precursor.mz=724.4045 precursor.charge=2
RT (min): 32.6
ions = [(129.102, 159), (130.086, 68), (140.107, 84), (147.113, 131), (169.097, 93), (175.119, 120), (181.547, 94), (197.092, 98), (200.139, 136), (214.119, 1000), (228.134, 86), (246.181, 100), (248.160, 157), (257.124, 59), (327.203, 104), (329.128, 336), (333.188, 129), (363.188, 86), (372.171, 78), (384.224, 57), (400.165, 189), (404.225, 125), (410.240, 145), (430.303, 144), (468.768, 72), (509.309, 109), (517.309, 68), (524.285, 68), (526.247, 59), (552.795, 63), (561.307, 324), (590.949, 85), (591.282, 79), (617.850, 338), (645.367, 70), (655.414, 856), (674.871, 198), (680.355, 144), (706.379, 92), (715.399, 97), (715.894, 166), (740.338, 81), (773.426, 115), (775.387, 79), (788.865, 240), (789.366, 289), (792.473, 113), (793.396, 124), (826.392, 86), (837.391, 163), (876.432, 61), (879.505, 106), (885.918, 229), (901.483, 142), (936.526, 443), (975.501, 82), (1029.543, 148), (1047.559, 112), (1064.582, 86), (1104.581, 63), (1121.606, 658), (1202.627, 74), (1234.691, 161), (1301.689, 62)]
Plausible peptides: {"VNIGQGSHPQK(prop)VK": "90%"}
Elemental formula: C63H106N20O19 | Error: +0.1 ppm | From protein: Filamin-B (FLNB, O75369) | Taxon: Homo sapiens | Residues whose order the peaks leave open: P9-Q10
Peak assignments: 129.102 is y1-H2O+; 130.086 is y1-NH3+; 147.113 is y1+; 197.092 is b2-NH3+; 200.139 is internal NI-CO; 214.119 is b2+; 228.134 is internal NI; 246.181 is y2+; 327.203 is b3+; 384.224 is b4+; 410.240 is internal PQK(prop); 430.303 is y3+; 468.768 is y8++; 509.309 is internal PQK(prop)V; 524.285 is y9-NH3++; 552.795 is y10-NH3++; 561.307 is y10++; 617.850 is y11++; 655.414 is y5+; 674.871 is y12++; 715.399 is precursor-H2O++; 715.894 is precursor-NH3++; 775.387 is b8-H2O+; 792.473 is y6+; 793.396 is b8+; 879.505 is y7+; 936.526 is y8+; 1047.559 is y9-NH3+; 1064.582 is y9+; 1104.581 is y10-NH3+; 1121.606 is y10+; 1202.627 is b11+; 1234.691 is y11+; 1301.689 is b12+

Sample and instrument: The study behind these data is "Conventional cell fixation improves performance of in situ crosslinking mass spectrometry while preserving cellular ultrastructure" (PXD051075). The study covers Escherichia coli and Homo sapiens. Sample conditions: strain: A549; material: cells; treatment: 4% formaldehyde fixation; dose: 1 mM labeling reagent; time: 30 min labeling; medium: Ham's F-12K with 10% FBS. Cleavage enzyme: trypsin. Instrument: Orbitrap Eclipse; fragmentation: HCD.